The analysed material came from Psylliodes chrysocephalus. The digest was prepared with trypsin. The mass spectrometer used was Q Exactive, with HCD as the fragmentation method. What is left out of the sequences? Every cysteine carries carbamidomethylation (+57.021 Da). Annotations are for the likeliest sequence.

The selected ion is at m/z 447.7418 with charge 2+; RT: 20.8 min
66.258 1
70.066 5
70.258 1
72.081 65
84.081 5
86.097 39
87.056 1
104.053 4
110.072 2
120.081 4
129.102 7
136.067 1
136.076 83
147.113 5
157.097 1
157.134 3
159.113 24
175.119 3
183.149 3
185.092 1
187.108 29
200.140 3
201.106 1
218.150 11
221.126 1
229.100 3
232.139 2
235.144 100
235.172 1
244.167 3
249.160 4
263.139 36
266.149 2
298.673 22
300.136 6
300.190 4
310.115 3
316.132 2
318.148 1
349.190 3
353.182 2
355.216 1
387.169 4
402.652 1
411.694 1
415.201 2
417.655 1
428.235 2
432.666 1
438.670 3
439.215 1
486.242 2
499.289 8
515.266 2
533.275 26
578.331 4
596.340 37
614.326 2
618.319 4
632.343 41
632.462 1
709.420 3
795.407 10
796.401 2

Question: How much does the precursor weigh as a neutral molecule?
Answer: The calculation (m/z − 1.00728) × 2 returns 893.469 Da.

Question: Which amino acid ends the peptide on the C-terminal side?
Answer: K, lysine.

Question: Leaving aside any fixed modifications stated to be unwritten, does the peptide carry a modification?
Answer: Nope.

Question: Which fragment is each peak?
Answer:
ion	m/z
y1	147.113
y2	218.150
y3	349.190
y5	533.275
y6	632.343
y7	795.407
b2	263.139
y1-H2O	129.102
y2-H2O	200.140
y4-H2O	428.235
y5-H2O	515.266
a2	235.144
int SP-CO	157.097
int SP	185.092
int PM-CO	201.106
int PM	229.100
int PMA	300.136
int SPM	316.132
int SPMA	387.169
int VSPM	415.201
Imm-P	70.066
Imm-V	72.081
Imm-K-NH3	84.081
Imm-M	104.053
Imm-Y	136.076

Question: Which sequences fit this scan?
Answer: VYVSPMAK (confidence 99%)
Probable second peptide in the scan: SVIPPGTPK, 2+, precursor 448.27. Ions: b2 187.108, y2 244.167, b3 300.190, y5 499.289, y6 596.340, y7 709.420